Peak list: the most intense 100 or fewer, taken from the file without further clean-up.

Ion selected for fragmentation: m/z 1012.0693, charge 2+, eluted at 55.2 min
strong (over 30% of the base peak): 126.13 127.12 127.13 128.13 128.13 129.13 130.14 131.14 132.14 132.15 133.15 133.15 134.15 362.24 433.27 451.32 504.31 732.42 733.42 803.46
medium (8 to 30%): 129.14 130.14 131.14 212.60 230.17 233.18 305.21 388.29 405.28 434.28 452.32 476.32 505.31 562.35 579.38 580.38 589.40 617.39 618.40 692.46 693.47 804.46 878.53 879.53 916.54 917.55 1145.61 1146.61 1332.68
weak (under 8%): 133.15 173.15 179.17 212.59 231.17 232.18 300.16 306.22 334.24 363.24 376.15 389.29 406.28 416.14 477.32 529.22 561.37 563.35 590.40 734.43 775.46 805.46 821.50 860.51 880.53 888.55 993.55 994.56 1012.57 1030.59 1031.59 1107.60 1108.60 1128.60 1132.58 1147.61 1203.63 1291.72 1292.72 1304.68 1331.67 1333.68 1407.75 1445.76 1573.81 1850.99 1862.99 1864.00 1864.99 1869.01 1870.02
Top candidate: [TMTpro]-GAAIDALNDGELQK[TMTpro] (99%)
PTMs: a TMTpro tag on the N-terminus and a TMTpro tag on K14
Formula: C75[13C]14H149N19[15N]4O29
Calculated mass: 2022.1243 Da
Explained intensity: 92%
Cleavages seen: 13 of 13
Residues whose order the peaks leave open: none
Annotation: y1 = 451.32; y2 = 579.38; y3 = 692.46; y4 = 821.50; y5 = 878.53; y6 = 993.55; y7 = 1107.60; y9 = 1291.72; b1 = 362.24; b2 = 433.27; b3 = 504.31; b4 = 617.39; b5 = 732.42; b6 = 803.46; b7 = 916.54; b8 = 1030.59; b9 = 1145.61; b11 = 1331.67; y2-H2O = 561.37; y2-NH3 = 562.35; y5-H2O = 860.51; b9-NH3 = 1128.60; a1 = 334.24; a2 = 405.28; a3 = 476.32; a4 = 589.40; a6 = 775.46; a7 = 888.55; int. AID = 300.16; int. NDGE = 416.14; whole tag = 305.21; reporter = 126.13; reporter = 127.12; reporter = 127.13; reporter = 128.13; reporter = 128.13; reporter = 129.13; reporter = 129.14; reporter = 130.14; reporter = 130.14; reporter = 131.14; reporter = 131.14; reporter = 132.14; reporter = 132.15; reporter = 133.15; reporter = 133.15; reporter = 133.15; reporter = 134.15; whole tag iso1 = 306.22; b1 iso1 = 363.24; a2 iso1 = 406.28; b2 iso1 = 434.28; y1 iso1 = 452.32; a3 iso1 = 477.32; b3 iso1 = 505.31; y2-NH3 iso1 = 563.35; y2 iso1 = 580.38; a4 iso1 = 590.40; b4 iso1 = 618.40; y3 iso1 = 693.47; b5 iso1 = 733.42; b5 iso2 = 734.43; b6 iso1 = 804.46; b6 iso2 = 805.46; y5 iso1 = 879.53; y5 iso2 = 880.53; y6 iso1 = 994.56; y7 iso1 = 1108.60; b9 iso1 = 1146.61; b9 iso2 = 1147.61; y9 iso1 = 1292.72

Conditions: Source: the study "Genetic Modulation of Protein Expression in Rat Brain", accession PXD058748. The material is from Rattus norvegicus. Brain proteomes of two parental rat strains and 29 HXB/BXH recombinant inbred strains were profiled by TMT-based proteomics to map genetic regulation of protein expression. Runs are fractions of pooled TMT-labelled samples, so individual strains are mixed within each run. Conditions of this sample: material: whole brain. The protease here was trypsin. Measured on Orbitrap Fusion (HCD).